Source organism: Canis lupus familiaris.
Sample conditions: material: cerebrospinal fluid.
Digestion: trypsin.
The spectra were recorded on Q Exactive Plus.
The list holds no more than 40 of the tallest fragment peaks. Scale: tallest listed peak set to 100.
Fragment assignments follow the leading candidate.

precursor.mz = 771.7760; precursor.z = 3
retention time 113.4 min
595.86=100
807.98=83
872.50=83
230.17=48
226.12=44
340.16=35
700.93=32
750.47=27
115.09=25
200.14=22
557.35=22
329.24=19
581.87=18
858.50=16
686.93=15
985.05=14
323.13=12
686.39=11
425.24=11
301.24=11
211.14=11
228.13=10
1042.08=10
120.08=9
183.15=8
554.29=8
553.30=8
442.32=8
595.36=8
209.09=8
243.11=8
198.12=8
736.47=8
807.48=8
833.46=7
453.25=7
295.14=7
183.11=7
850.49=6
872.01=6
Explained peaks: b1 (329.24), b2 (442.32), b3 (557.35), b4 (686.39), b5 (833.46), b6++ (595.86), b8++ (700.93), b9++ (750.47), b10++ (807.98), b11++ (872.50), b13++ (985.05), b14++ (1042.08), y5-NH3 (553.30), a1 (301.24), internal PL-CO (183.15), internal PQ-CO (198.12), internal NL-CO (200.14), internal PL (211.14), internal PQ (226.12), internal NL (228.13), internal QN (243.11), internal PQN (340.16), internal PLVD (425.24), internal PQNL (453.25), internal PLVDE (554.29), Imm-F (120.08), tag ion (230.17)
Shortlist: {"[TMT6plex]-VLDEFK[TMT6plex]PLVDEPQNLV": "confident, 99%"}
Mods: a TMT 6/10/11-plex tag on the N-terminus and a TMT 6/10/11-plex tag on K6
Precursor error: +1.2 ppm
Explained intensity: 82%
Cleavages seen: 12 of 15
Observed mass: 2312.306 Da
Termini: one end was not made by the enzyme
Order not fixed by the main ion series: P7-L8, P12-Q13, L15-V16